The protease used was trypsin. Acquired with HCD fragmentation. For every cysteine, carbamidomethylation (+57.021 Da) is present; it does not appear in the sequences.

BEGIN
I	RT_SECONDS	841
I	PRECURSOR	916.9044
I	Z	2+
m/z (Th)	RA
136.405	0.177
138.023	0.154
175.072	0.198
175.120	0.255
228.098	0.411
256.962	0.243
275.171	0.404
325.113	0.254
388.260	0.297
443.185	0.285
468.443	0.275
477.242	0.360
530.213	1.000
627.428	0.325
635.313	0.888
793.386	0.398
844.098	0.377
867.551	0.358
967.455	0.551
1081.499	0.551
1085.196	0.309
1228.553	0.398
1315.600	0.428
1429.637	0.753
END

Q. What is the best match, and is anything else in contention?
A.
  SSASAGGSFNSSSASASQSR (99%)

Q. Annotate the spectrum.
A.
175.12 y1
477.24 y4
635.31 y6
793.39 y8
967.46 y10
1081.50 y11
1228.55 y12
1315.60 y13
1429.64 y15
175.07 b2
228.10 b3-18
443.19 b6-18

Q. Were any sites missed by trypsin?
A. There are none.

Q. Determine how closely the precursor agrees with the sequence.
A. The mass error is +0.5 ppm, as the calculated m/z is 916.9039.